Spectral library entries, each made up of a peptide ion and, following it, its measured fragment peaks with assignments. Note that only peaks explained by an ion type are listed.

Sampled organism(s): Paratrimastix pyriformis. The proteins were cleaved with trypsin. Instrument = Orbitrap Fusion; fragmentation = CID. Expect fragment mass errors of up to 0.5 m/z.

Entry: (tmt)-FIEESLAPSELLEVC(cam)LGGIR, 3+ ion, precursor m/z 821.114
  [345.3,241] y3
  [402.2,353] y4
  [403.2,73] y4 iso1
  [515.3,167] y5
  [667.0,190] b10^2+
  [675.4,596] y6
  [676.4,246] y6 iso1
  [721.7,139] y13^2+
  [774.5,381] y7
  [780.3,702] b12^2+
  [844.7,549] b13^2+
  [894.5,621] b14^2+
  [903.5,410] y8
  [904.6,222] y8 iso1
  [948.5,195] b6
  [949.4,124] b6 iso1
  [974.4,156] b15^2+
  [1016.5,213] y9
  [1019.6,1000] b7
  [1020.6,621] b7 iso1
  [1059.0,82] b17^2+
  [1098.7,72] b8-H2O
  [1144.5,538] b19^2+
How sure: high

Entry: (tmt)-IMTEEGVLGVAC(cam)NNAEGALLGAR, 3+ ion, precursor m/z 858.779
  [303.2,513] y3
  [416.3,422] y4
  [417.3,99] y4 iso1
  [529.3,571] y5
  [530.3,100] y5 iso1
  [580.5,569] b9^2+
  [600.3,104] y6
  [657.3,531] y7
  [786.3,293] y8
  [787.4,150] y8 iso1
  [793.5,120] y16^2+ or b13-H2O^2+
  [890.4,117] b6
  [894.9,332] b15^2+
  [959.8,251] b16^2+
  [971.6,104] y10
  [988.1,224] b17^2+
  [989.4,331] b7
  [990.5,241] b7 iso1
  [1023.7,854] b18^2+
  [1080.4,1000] b19^2+
  [1085.7,203] y11
  [1102.7,377] b8
  [1159.7,193] b9
  [1160.8,110] b9 iso1
  [1201.1,509] b22^2+
  [1245.8,328] y12
  [1246.7,204] y12 iso1
  [1258.8,479] b10
  [1316.8,201] y13
  [1329.8,156] b11
  [1330.8,160] b11 iso1
How sure: high

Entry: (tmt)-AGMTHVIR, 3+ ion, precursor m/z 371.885
  [110.2,158] immonium H
  [175.2,120] y1
  [262.8,596] y4^2+
  [271.2,25] y2-NH3
  [288.3,461] y2
  [295.8,23] b4^2+
  [313.2,137] y5^2+
  [341.3,91] b2-NH3
  [355.3,255] b5-H2O^2+
  [358.3,173] b2
  [364.3,441] b5^2+
  [365.9,471] prec-H2O^3+
  [387.3,1000] y3
  [388.2,120] y3 iso1
  [407.3,24] y7^2+
  [413.8,177] b6^2+
  [470.3,51] b7^2+
  [489.4,368] b3
  [524.4,360] y4
  [572.3,177] b4-H2O
  [573.3,20] b4-H2O iso1
  [590.3,498] b4
  [591.5,64] b4 iso1
  [625.4,49] y5
How sure: high